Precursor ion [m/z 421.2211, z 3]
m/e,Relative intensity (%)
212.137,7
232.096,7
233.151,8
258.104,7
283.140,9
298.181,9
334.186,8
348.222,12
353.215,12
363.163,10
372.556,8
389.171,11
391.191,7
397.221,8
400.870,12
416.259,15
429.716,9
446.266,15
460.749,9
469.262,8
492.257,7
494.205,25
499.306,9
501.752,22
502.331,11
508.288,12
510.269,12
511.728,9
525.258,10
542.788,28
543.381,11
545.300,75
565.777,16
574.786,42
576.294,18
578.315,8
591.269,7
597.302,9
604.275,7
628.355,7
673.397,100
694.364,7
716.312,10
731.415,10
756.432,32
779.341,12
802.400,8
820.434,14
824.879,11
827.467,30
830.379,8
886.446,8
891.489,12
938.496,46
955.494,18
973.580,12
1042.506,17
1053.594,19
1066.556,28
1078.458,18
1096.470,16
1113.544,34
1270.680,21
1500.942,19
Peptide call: LEQAM(ox)KEIQR (99%)
Molecular formula: C52H92N16O18S; Mass error: -6.5 ppm; Matched intensity: 38%; Backbone bonds with an ion: 7 of 9; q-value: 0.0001; Species: Homo sapiens; Observed mass: 1260.641 Da
Peak labels:
  416.259 y3
  545.300 y4
  673.397 y5
  820.434 y6
  891.489 y7
  510.269 y8²⁺
  574.786 y9²⁺
  756.432 y6-CH4SO
  827.467 y7-CH4SO
  501.752 y8-NH3²⁺
  542.788 y9-CH4SO²⁺
  565.777 y9-H2O²⁺

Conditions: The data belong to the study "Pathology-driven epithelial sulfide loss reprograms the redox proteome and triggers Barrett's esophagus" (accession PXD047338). Sample organism: Homo sapiens. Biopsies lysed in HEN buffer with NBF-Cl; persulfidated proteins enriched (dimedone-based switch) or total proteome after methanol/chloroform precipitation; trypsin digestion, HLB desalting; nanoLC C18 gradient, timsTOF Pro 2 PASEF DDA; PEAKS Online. The sample: material: esophageal biopsy. Cleaved with trypsin. Source instrument: timsTOF Pro 2.